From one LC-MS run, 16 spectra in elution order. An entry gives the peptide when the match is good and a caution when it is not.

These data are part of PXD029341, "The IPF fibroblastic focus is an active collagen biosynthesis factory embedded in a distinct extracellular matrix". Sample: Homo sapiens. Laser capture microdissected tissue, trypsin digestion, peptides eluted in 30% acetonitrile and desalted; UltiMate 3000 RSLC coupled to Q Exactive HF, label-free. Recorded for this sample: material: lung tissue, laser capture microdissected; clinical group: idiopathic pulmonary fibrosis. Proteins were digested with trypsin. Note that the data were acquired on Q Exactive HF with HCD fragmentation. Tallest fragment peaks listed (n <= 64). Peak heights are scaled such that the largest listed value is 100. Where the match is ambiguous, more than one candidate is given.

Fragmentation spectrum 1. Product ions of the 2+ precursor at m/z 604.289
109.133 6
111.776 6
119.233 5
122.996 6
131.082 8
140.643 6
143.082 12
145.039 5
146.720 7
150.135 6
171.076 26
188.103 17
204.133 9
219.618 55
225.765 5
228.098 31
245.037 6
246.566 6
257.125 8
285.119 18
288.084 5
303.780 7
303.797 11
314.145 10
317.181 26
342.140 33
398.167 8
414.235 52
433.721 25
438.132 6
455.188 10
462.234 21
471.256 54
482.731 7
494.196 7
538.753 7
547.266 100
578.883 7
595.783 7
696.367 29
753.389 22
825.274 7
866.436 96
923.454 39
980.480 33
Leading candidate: GGP[Oxidation]GGP[Oxidation]GPQGPP[Oxidation]GK, 0.75
Assignments: 143.08 = int GP[Oxidation]-CO; 171.08 = int GP[Oxidation]; 204.13 = y2; 228.10 = b3; 257.13 = a4; 285.12 = b4; 314.15 = a5; 317.18 = y3; 342.14 = b5; 398.17 = int P[Oxidation]GGP[Oxidation]G; 414.24 = y4; 433.72 = y9++; 455.19 = b6; 462.23 = y10++; 471.26 = y5; 494.20 = b7-H2O; 538.75 = y12-NH3++; 547.27 = y12++; 696.37 = y7; 753.39 = y8; 866.44 = y9; 923.45 = y10; 980.48 = y11

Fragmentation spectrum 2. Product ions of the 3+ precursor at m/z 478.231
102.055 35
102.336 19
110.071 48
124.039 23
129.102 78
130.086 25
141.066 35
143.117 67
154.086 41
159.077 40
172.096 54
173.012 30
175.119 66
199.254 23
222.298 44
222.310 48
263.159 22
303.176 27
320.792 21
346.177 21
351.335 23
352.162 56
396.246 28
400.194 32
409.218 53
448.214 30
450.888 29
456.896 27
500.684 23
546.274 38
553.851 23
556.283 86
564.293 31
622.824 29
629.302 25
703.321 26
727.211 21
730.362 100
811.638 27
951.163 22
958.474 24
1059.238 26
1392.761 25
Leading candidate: QRN[Deamidated]GVM[Oxidation]PSHFSR, 0.98
Assignments: 110.07 = imm. H; 175.12 = y1; 352.16 = b6++; 400.19 = b3; 409.22 = y3; 456.90 = parent-CH4SO+++; 546.27 = y4; 556.28 = b5; 703.32 = b6; 730.36 = y6

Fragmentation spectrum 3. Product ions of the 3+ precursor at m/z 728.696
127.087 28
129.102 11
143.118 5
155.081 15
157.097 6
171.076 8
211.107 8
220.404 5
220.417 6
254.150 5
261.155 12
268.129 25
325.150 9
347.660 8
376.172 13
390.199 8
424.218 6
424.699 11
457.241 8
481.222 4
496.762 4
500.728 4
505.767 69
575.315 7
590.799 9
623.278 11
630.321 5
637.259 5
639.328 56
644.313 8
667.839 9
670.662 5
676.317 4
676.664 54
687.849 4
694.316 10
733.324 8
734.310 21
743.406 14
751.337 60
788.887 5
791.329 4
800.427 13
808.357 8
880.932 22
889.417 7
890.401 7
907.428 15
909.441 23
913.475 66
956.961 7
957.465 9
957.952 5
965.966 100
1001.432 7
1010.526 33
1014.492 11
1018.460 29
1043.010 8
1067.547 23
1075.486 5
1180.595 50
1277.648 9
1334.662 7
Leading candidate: VGPP[Oxidation]GPSGNAGPP[Oxidation]GPP[Oxidation]GPAGKEGGK, 0.75
Assignments: 127.09 = int GP-CO; 129.10 = a2; 155.08 = int GP; 157.10 = b2; 171.08 = int P[Oxidation]G; 211.11 = int PP[Oxidation]; 254.15 = b3; 261.16 = y3; 268.13 = int GPP[Oxidation]; 325.15 = int GPP[Oxidation]G; 390.20 = y4; 424.22 = b5; 457.24 = y10++; 496.76 = y11-H2O++; 505.77 = y11++; 575.32 = y6; 590.80 = y13++; 630.32 = y14-H2O++; 639.33 = y14++; 644.31 = y22+++; 667.84 = y15++; 676.66 = y23+++; 743.41 = y8; 788.89 = y18++; 800.43 = y9; 880.93 = y20++; 889.42 = b11-H2O; 890.40 = b11-NH3; 907.43 = b11; 909.44 = y21++; 913.48 = y10; 956.96 = y22-H2O++; 957.47 = y22-H2O++ M+1; 965.97 = y22++; 1010.53 = y11; 1014.49 = y23++; 1043.01 = y24++; 1067.55 = y12; 1180.60 = y13; 1277.65 = y14; 1334.66 = y15

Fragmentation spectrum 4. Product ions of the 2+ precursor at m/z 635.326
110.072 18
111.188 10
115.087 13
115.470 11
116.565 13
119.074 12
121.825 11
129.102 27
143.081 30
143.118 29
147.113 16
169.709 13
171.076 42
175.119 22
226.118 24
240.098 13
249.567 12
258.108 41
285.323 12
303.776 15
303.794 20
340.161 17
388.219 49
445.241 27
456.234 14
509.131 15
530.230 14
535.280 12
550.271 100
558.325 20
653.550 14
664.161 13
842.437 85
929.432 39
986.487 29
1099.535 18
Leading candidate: GLP[Oxidation]GSP[Oxidation]GNIGP[Oxidation]AGK, 0.75
Assignments: 129.10 = y1-H2O; 143.08 = int P[Oxidation]G-CO; 143.12 = a2; 147.11 = y1; 171.08 = int P[Oxidation]G; 240.10 = int P[Oxidation]GS-H2O; 258.11 = int P[Oxidation]GS; 388.22 = y4; 445.24 = y5; 456.23 = y10-H2O++; 550.27 = y12++; 558.33 = y6; 842.44 = y9; 986.49 = y11; 1099.54 = y12

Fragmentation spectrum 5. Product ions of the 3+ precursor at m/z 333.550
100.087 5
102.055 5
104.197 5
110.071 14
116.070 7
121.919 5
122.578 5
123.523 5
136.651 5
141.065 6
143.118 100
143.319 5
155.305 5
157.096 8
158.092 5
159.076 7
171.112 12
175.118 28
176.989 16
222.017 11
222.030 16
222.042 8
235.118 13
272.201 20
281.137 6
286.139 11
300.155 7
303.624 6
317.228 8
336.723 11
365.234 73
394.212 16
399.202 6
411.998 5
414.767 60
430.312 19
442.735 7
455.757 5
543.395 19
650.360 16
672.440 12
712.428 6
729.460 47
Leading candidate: GLVGEIIK[Methyl]R, 0.90
Assignments: 102.06 = imm. E; 143.12 = a2; 157.10 = int VG; 158.09 = y1-NH3; 171.11 = b2; 175.12 = y1; 272.20 = y4++; 286.14 = int VGE; 300.16 = int GEI; 317.23 = y2; 336.72 = y5++; 365.23 = y6++; 414.77 = y7++; 430.31 = y3; 543.40 = y4; 672.44 = y5; 712.43 = y6-NH3; 729.46 = y6

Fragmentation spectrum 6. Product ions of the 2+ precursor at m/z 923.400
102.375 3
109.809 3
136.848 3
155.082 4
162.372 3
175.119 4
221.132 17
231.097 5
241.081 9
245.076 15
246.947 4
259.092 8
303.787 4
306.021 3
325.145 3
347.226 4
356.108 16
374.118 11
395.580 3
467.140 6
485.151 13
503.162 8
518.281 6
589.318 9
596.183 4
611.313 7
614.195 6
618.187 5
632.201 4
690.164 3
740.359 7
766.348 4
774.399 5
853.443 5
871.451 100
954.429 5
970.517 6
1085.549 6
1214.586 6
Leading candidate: EEDEEEDVPGQAK[Methyl]DEL, 0.65; EEDEEEDVPGQAKDE[Methyl]L, 0.15; EEDEEEDVPGQAKD[Methyl]EL, 0.10
Too few site-determining ions to place the modification firmly.
Assignments (first sequence): 155.08 = int PG; 231.10 = a2; 241.08 = b2-H2O; 245.08 = int ED; 259.09 = b2; 356.11 = b3-H2O; 374.12 = b3; 485.15 = b4-H2O; 503.16 = b4; 518.28 = y4; 589.32 = y5; 611.31 = int PGQAK[Methyl]D; 614.20 = b5-H2O; 632.20 = b5; 774.40 = y7; 853.44 = y8-H2O; 871.45 = y8; 970.52 = y9; 1085.55 = y10; 1214.59 = y11

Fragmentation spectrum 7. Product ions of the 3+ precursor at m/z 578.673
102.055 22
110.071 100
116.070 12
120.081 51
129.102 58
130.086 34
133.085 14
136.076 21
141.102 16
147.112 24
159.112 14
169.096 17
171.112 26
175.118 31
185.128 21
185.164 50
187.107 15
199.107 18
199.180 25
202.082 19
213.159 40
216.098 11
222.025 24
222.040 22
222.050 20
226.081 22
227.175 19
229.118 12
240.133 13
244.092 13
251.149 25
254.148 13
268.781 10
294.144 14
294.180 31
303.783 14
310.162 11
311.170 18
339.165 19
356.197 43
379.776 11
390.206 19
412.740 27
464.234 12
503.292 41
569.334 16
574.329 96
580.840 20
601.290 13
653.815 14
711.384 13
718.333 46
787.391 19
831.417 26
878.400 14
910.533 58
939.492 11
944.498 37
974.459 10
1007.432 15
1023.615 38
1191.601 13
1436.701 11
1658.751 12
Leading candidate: no reliable match

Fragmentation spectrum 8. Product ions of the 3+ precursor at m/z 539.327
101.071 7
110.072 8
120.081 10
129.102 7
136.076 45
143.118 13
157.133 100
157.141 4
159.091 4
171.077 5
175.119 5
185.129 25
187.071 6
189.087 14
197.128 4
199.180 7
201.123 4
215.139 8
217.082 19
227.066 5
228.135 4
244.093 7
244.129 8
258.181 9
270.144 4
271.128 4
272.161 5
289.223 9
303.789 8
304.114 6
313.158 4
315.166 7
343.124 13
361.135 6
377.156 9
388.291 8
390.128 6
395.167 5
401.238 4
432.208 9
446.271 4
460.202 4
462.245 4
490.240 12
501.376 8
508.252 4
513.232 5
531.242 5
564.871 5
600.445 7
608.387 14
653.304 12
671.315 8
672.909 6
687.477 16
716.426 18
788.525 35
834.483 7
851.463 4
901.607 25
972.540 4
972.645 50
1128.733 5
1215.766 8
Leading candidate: AISESGVALTSVLVK[Methyl]K, 0.70; AISESGVALTSVLVKK[Methyl], 0.20
Too few site-determining ions to place the modification firmly.
Assignments (first sequence): 129.10 = y1-H2O; 157.13 = a2; 171.08 = int TS-H2O; 185.13 = b2; 189.09 = int TS; 197.13 = int LT-H2O; 201.12 = int IS; 215.14 = int LT; 217.08 = int SE; 228.14 = int GVA; 244.13 = int SGV; 272.16 = b3; 289.22 = y2; 304.11 = int SES; 315.17 = int SGVA; 361.14 = int SESG; 388.29 = y3; 401.24 = int LTSV; 501.38 = y4; 564.87 = y11++; 600.45 = y5; 608.39 = y12++; 672.91 = y13++; 687.48 = y6; 716.43 = y14++; 788.53 = y7; 901.61 = y8; 972.65 = y9; 1128.73 = y11; 1215.77 = y12

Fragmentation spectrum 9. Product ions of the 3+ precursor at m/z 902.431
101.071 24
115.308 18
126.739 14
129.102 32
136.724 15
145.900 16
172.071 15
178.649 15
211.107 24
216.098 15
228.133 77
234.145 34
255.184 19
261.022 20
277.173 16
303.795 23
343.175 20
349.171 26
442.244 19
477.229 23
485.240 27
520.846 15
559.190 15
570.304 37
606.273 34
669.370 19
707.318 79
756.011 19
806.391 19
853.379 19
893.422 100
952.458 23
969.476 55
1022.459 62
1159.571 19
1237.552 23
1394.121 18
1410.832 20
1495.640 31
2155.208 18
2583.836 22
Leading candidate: VQWK[Formyl]VDNALQSGNSQESVTEQDSK, 0.90
Assignments: 101.07 = imm. Q; 129.10 = y1-H2O; 172.07 = int GN; 211.11 = b2-NH3; 216.10 = int QS; 228.13 = b2; 234.15 = y2; 343.18 = int WK[Formyl]; 349.17 = y3; 442.24 = int WK[Formyl]V; 477.23 = y4; 485.24 = b8++; 570.30 = b4; 606.27 = y5; 669.37 = b5; 707.32 = y6; 806.39 = y7; 893.42 = y8; 952.46 = b8-NH3; 969.48 = b8; 1022.46 = y9; 1237.55 = y11; 1495.64 = y14

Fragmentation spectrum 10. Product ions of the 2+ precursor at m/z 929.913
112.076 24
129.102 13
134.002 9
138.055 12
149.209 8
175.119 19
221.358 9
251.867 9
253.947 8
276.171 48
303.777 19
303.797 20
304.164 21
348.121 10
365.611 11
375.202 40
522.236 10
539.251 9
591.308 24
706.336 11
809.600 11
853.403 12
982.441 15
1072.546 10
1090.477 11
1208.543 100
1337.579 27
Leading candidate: K[Formyl]FAM[Oxidation]EPEEFDSDTLR, 0.90
Assignments: 129.10 = a1; 175.12 = y1; 276.17 = a2; 304.16 = b2; 348.12 = int AM[Oxidation]E; 375.20 = b3; 522.24 = b4; 591.31 = y5; 706.34 = y6; 853.40 = y7; 982.44 = y8; 1208.54 = y10; 1337.58 = y11

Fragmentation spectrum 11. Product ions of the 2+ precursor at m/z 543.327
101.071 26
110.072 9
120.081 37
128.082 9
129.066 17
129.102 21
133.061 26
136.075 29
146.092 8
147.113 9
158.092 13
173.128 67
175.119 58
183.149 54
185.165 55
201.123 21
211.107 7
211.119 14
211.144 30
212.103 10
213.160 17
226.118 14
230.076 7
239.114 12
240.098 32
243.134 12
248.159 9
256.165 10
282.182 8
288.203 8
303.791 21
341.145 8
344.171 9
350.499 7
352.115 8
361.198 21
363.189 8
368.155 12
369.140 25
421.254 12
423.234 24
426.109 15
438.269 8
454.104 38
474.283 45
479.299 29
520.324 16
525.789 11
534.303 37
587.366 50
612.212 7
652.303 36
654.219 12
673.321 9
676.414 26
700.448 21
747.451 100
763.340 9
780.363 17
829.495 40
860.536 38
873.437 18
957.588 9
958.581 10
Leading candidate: GAPLAK[Formyl]VVFR, 0.90
Assignments: 101.07 = a2; 120.08 = imm. F; 129.07 = b2; 158.09 = y1-NH3; 175.12 = y1; 226.12 = b3; 282.18 = int APL; 421.25 = y3; 438.27 = int PLAK[Formyl]; 479.30 = y8++; 520.32 = y4; 676.41 = y5; 747.45 = y6; 860.54 = y7; 957.59 = y8

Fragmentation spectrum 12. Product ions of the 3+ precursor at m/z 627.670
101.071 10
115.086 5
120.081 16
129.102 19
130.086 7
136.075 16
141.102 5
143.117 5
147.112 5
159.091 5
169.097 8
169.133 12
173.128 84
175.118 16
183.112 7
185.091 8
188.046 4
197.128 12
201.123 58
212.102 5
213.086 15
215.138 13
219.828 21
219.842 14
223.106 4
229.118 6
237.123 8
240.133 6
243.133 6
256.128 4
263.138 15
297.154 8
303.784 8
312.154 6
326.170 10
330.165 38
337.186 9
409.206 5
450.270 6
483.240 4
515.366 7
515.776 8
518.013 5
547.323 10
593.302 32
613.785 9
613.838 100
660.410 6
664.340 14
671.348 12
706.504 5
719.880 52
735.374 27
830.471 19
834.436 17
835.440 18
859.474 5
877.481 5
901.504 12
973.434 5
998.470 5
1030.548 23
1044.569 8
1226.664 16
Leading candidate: TVEIPDPVEAGEEVK[Methyl]VR, 0.85
Assignments: 169.13 = int PV-CO; 173.13 = a2; 175.12 = y1; 183.11 = b2-H2O; 185.09 = int PD-CO; 197.13 = int PV; 201.12 = b2; 213.09 = int PD; 215.14 = int EI-CO; 229.12 = int VE; 243.13 = int EI; 312.15 = b3-H2O; 326.17 = int IPD; 330.17 = b3; 409.21 = int PDPV; 515.37 = y4; 515.78 = y9++; 613.84 = y11++; 671.35 = y12++; 719.88 = y13++; 830.47 = y7; 901.50 = y8; 1030.55 = y9; 1226.66 = y11

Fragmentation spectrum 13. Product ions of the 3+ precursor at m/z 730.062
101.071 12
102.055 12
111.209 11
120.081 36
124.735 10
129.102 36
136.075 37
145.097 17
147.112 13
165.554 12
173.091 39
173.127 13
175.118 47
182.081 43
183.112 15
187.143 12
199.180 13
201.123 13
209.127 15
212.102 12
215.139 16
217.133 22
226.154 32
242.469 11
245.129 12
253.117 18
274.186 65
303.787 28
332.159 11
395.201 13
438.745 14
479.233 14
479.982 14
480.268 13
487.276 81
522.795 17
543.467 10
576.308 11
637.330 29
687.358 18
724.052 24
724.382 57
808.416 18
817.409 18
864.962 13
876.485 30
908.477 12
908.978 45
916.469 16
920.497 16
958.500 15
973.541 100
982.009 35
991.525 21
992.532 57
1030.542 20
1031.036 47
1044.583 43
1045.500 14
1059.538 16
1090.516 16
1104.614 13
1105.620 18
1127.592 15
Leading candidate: KPFSIEDVEVAPPK[Methyl]AYEVR, 0.85
Assignments: 102.06 = imm. E; 120.08 = imm. F; 136.08 = imm. Y; 173.13 = int SI-CO; 175.12 = y1; 183.11 = int SI-H2O; 201.12 = int SI; 209.13 = b2-NH3; 217.13 = int PF-CO; 226.15 = b2; 245.13 = int PF; 274.19 = y2; 332.16 = int PFS; 438.75 = y7++; 487.28 = y8++; 522.80 = y9++; 637.33 = y5; 687.36 = y18+++; 724.05 = parent-H2O+++; 724.38 = parent-NH3+++; 808.42 = y14++; 817.41 = b7; 864.96 = y15++; 876.49 = y7; 908.48 = y16++; 916.47 = b8; 973.54 = y8; 982.01 = y17++; 1030.54 = y18++; 1031.04 = y18++ M+1; 1044.58 = y9; 1045.50 = b9

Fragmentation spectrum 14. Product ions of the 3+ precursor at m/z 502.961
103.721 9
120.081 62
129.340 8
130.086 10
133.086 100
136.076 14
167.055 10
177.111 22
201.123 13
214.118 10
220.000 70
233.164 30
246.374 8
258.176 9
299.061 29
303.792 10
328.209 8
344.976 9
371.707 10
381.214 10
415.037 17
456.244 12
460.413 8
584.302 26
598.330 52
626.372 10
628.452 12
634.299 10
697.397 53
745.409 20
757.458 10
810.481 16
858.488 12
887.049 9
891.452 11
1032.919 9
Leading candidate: K[Formyl]GLEQLLVGGSHLK, 0.30; [Formyl]-KGLEQLLVGGSHLK, 0.10
Too few site-determining ions to place the modification firmly.
Assignments (first sequence): 130.09 = y1-NH3; 214.12 = b2; 456.24 = b4; 584.30 = b5; 598.33 = y6

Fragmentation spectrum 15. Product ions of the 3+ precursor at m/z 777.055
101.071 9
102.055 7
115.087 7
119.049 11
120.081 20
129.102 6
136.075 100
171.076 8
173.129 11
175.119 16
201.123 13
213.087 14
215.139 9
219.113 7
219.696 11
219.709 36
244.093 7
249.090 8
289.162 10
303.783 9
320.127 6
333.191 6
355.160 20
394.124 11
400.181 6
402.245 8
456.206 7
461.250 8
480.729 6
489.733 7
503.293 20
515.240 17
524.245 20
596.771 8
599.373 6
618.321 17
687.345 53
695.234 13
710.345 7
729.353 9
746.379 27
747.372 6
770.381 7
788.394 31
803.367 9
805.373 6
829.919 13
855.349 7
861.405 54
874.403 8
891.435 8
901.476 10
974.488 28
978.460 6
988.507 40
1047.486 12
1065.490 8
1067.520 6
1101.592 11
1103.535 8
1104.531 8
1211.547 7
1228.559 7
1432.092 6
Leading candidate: QSNNK[Methyl]YAASSYLSLTPEQWK, 0.60
Assignments: 101.07 = a1; 102.06 = imm. E; 129.10 = y1-H2O; 136.08 = imm. Y; 173.13 = int LS-CO; 201.12 = int LS; 215.14 = int LT; 333.19 = y2; 355.16 = int PEQ; 456.21 = int TPEQ; 461.25 = y3; 480.73 = b9-H2O++; 489.73 = b9++; 524.25 = b10-H2O++; 687.35 = y5; 746.38 = y13-H2O++; 770.38 = y6-H2O; 788.39 = y6; 803.37 = b7-NH3; 874.40 = b8-NH3; 891.44 = b8; 901.48 = y7; 978.46 = b9; 988.51 = y8; 1047.49 = b10-H2O; 1065.49 = b10; 1101.59 = y9; 1228.56 = b11

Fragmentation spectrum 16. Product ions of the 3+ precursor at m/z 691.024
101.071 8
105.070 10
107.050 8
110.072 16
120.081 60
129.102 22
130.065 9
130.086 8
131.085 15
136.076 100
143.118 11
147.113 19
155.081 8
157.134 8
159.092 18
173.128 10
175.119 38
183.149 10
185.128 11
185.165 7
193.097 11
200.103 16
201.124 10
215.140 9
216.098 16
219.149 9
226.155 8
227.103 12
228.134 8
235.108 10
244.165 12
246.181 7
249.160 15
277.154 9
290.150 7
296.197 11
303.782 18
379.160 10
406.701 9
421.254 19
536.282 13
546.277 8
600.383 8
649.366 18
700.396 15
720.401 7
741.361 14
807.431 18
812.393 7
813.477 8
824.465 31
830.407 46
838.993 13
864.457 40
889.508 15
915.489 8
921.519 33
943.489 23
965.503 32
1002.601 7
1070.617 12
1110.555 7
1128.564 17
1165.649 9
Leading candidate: M[Oxidation]K[Methyl]PLDGSALYTGSALDFVR, 0.80; MK[Methyl]P[Oxidation]LDGSALYTGSALDFVR, 0.05
Too few site-determining ions to place the modification firmly.
Assignments (first sequence): 120.08 = imm. F; 136.08 = imm. Y; 157.13 = int AL-CO; 175.12 = y1; 185.13 = int AL; 216.10 = int GSA; 226.16 = b2-CH4SO; 249.16 = int LY-CO; 277.15 = int LY; 290.15 = b2; 406.70 = b8-H2O++; 421.25 = y3; 536.28 = y4; 649.37 = y5; 720.40 = y6; 741.36 = b7-H2O; 807.43 = y7; 812.39 = b8-H2O; 830.41 = b8; 864.46 = y8; 915.49 = a9; 943.49 = b9; 965.50 = y9; 1110.56 = y10-H2O; 1128.56 = y10